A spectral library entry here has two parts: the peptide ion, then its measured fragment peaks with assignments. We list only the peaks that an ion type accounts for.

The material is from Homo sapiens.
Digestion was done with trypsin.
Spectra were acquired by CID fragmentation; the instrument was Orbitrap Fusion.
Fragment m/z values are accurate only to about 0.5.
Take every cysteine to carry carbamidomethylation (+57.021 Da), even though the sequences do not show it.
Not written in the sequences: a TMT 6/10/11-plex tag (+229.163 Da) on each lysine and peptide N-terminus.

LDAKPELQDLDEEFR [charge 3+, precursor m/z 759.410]
* 322.22   22 y2
* 458.37   32 b2
* 556.99   32 b6++
* 580.30   32 y4
* 677.50   100 b8++
* 735.06   76 b9++
* 808.51   56 y6
* 849.15   75 b11++
* 910.47   29 y13++
* 978.39   28 b13++
* 1051.65   22 y8 or b14++
Posterior probability: 98%

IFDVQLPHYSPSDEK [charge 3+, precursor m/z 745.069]
* 376.34   12 y1
* 505.37   20 y2
* 590.55   50 b8++
* 605.39   36 b3
* 635.92   10 y9-H2O++
* 645.02   39 y9++
* 672.17   35 b9++
* 701.55   14 y10++
* 704.44   7 b4
* 706.73   20 b10-H2O++ or b10-NH3++
* 715.66   49 b10++
* 804.28   63 y5
* 815.08   29 y12++
* 832.38   38 b5
* 865.04   18 b13++
* 891.26   46 y6
* 892.38   12 y6 isotope
* 945.75   100 y14++ or b6
* 1054.32   31 y7
* 1055.50   8 y7 isotope
* 1288.42   7 y9
Posterior probability: 99%

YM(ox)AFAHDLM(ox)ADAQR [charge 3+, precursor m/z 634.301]
* 374.22   35 y3
* 483.84   23 b6++
* 541.58   100 b7++
* 560.29   23 y5
* 598.27   47 b8++
* 671.34   26 b9++
* 707.17   28 y6
* 758.25   13 b4
* 764.80   67 b11++
* 820.28   23 y7
* 829.22   36 b5
* 830.32   6 b5 isotope
* 935.18   29 y8
* 936.23   7 y8 isotope
Posterior probability: 99%

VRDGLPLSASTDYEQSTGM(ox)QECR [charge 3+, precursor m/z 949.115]
* 335.24   5 y2
* 534.41   6 b8++
* 569.93   9 b9++
* 600.34   9 b3
* 613.53   9 b10++
* 664.04   5 b11++
* 712.51   7 b12-H2O++
* 721.50   100 b12++
* 770.54   12 b5
* 796.34   12 y6
* 803.17   17 b13++
* 867.42   44 b6 or b14++
* 897.20   13 y7
* 931.45   38 b15++
* 974.89   11 b16++
* 984.53   23 y8
* 1016.41   11 b17-H2O++
* 1025.45   11 b17++
* 1112.08   12 y9
* 1127.44   7 b19++
* 1241.21   9 y10
* 1256.04   15 b21++
* 1336.17   5 b22++
* 1404.44   16 y11
* 1405.48   7 y11 isotope
Posterior probability: 99%